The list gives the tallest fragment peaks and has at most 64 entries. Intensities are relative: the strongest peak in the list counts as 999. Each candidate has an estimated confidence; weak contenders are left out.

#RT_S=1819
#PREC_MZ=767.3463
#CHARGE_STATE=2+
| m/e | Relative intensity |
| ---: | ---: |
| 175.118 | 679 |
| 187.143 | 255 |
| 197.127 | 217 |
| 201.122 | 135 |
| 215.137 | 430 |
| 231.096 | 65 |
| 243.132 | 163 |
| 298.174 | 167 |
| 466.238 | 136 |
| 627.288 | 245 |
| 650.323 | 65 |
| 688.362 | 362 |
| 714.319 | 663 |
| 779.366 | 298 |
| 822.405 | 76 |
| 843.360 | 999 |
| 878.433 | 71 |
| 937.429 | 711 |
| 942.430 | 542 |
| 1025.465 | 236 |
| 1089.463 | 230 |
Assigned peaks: 175.118 y1 +R, 627.288 y5, 714.319 y6 +S, 843.360 y7 +E, 942.430 y8 +V, 1089.463 y9 +M[Oxidation], 215.137 b2 +LT, 650.323 y6-CH4SO, 779.366 y7-CH4SO, 878.433 y8-CH4SO, 1025.465 y9-CH4SO, 197.127 b2-H2O, 298.174 b3-H2O, 187.143 a2, 231.096 internal TE
Candidates, best first:
1. LTTEM[Oxidation]VESGM[Oxidation]FTR, fairly confident, 90%
Modified residues: oxidation on M5 and oxidation on M10
Monoisotopic mass: 1532.6851 Da
Precursor neutral mass: 1532.678 Da
Residues whose order the peaks leave open: L1-T2, T3-E4, G9-T12

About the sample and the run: Recorded for this sample: organism: Homo sapiens; material: dental calculus (ancient). Proteins were digested with trypsin. Acquisition instrument: Q Exactive HF.